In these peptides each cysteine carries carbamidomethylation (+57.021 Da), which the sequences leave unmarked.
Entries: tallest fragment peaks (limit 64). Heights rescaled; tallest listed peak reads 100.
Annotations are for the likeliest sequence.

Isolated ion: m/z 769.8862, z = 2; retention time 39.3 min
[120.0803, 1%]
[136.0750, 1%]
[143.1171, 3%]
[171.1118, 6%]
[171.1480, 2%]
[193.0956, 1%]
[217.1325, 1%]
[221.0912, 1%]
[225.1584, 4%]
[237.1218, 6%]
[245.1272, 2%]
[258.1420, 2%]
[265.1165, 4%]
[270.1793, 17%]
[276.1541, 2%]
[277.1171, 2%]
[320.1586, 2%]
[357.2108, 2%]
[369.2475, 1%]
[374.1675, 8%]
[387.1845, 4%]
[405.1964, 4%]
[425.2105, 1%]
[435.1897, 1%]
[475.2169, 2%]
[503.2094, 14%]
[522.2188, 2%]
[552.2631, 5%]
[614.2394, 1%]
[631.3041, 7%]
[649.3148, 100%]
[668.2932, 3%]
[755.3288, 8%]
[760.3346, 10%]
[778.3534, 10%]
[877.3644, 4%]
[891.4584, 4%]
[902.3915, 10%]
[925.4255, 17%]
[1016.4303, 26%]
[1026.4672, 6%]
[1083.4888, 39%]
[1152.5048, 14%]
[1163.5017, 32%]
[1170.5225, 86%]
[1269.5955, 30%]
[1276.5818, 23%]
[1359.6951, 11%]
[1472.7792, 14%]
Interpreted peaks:
y2	276.1541
y3	405.1964
y4	552.2631
y5	649.3148
y6	778.3534
y7	925.4255
y8	1026.4672
y9	1083.4888
y10	1170.5225
y11	1269.5955
b2	171.1118
b3	270.1793
b4	369.2475
y2-H2O	258.1420
y3-H2O	387.1845
y5-H2O	631.3041
y10-H2O	1152.5048
a2	143.1171
internal-PF-CO	217.1325
internal-PF	245.1272
internal-FE	277.1171
internal-FEP	374.1675
internal-TFEP	475.2169
internal-EPFE	503.2094
imm F	120.0803
Best match: GLVVSGTFEPFEEK (very high)
Intensity explained: 69%
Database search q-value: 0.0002
Observed mass: 1537.758 Da
Order not shown by the fragments: G1-L2, E13-K14

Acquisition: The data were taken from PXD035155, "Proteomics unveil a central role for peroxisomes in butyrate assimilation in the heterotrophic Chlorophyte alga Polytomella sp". Source species: Polytomella sp. SAG 198.80. Experimental condition: strain: SAG 198.80; material: cells; medium: HAP medium with acetate (1 gC/L); time: exponential growth phase. Proteins were proteolysed with trypsin. Instrument used: Q Exactive HF.